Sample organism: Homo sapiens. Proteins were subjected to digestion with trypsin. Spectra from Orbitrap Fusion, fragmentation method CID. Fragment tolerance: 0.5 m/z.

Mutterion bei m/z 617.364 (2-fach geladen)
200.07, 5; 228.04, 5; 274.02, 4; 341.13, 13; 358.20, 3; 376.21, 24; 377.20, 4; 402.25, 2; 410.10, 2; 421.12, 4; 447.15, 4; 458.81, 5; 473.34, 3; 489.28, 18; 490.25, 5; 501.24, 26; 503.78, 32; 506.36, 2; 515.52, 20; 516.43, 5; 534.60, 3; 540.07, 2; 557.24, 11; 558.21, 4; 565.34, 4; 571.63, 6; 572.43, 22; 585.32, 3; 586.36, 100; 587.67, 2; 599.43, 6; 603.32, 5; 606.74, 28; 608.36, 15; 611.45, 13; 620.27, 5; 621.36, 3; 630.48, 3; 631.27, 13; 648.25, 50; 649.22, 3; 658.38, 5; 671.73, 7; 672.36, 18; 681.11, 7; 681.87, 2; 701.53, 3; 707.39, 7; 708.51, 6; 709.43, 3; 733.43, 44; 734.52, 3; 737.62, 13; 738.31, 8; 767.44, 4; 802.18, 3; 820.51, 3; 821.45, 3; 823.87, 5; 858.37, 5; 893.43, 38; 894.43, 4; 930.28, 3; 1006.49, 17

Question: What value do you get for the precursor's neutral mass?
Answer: 1232.713 Da, found by subtracting 1.00728 from the m/z and multiplying the difference by 2.

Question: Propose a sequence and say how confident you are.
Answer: NILC(cam)FPIK(tmt)
Match confidence: near certain, 99%

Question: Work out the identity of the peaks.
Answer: [(586.36, "y(3)"), (648.25, "b(5)"), (733.43, "y(4)"), (893.43, "y(5)"), (503.78, "y(6)^2+"), (501.24, "b(4)"), (376.21, "y(1)"), (489.28, "y(2)"), (1006.49, "y(6)"), (608.36, "precursor-H2O^2+"), (341.13, "b(3)"), (631.27, "b(5)-NH3"), (228.04, "b(2)"), (620.27, "a(5)"), (490.25, "y(2) iso1"), (200.07, "a(2)"), (858.37, "b(7)"), (447.15, "y(5)^2+"), (377.20, "y(1) iso1"), (894.43, "y(5) iso1"), (734.52, "y(4) iso1"), (358.20, "y(1)-H2O"), (649.22, "b(5) iso1")]

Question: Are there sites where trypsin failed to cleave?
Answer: There are none.

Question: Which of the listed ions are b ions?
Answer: b2, b3, b4, b5 and b7.

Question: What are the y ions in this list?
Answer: y1, y2, y3, y4, y5 and y6.

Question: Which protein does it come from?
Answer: cGMP-dependent 3',5'-cyclic phosphodiesterase (PDE2A, O00408), residues 501 to 508.